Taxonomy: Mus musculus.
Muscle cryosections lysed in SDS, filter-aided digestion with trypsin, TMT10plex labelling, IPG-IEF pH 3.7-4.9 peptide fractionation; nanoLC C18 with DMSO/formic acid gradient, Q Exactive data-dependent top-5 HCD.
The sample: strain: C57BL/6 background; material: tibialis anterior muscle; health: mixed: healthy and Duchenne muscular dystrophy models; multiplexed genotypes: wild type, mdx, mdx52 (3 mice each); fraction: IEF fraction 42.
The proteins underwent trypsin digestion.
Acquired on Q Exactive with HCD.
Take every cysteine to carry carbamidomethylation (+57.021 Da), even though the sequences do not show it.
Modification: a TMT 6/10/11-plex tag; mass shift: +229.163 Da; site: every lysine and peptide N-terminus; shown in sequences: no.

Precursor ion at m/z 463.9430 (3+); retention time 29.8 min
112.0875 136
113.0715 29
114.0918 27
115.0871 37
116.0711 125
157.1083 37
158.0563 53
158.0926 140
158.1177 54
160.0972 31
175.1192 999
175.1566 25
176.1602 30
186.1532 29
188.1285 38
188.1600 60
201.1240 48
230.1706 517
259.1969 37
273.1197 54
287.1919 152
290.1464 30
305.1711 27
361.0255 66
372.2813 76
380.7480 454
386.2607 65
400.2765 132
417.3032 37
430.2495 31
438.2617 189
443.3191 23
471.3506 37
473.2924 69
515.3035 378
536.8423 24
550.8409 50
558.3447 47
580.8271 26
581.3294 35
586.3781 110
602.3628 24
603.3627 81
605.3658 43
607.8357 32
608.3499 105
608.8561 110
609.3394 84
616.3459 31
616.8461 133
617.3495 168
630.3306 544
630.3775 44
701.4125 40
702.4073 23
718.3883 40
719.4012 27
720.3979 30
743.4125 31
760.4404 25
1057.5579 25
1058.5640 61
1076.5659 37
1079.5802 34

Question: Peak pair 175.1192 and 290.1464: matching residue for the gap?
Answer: Observed difference: 115.0272. Matching residue: aspartate (D). Residue mass: 115.0269.

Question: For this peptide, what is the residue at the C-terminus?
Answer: Arginine (R).

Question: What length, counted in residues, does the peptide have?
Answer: 8 residues.

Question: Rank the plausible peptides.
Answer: GLDDIKDR [99%]

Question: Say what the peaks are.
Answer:
112.09  immonium R-NH3
157.11  y1-H2O
158.09  y1-NH3
175.12  y1
230.17  whole tag
259.20  a1
273.12  y2-NH3
287.19  b1
290.15  y2
372.28  a2
380.75  y4^2+
400.28  b2
438.26  y5^2+
471.35  IK internal
473.29  KD internal
515.30  b3
550.84  b6^2+
586.38  DIK internal
608.35  b7^2+
608.86  b7^2+ isotope
630.33  b4
630.38  y3-NH3
743.41  b5

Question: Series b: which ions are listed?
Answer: b1, b2, b3, b4, b5, b6 and b7.

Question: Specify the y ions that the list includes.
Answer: y1, y2, y4 and y5.

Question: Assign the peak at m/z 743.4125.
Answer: m/z: 743.4125 | Ion: b5 | Description: the first 5 residues (GLDDI), charge 1+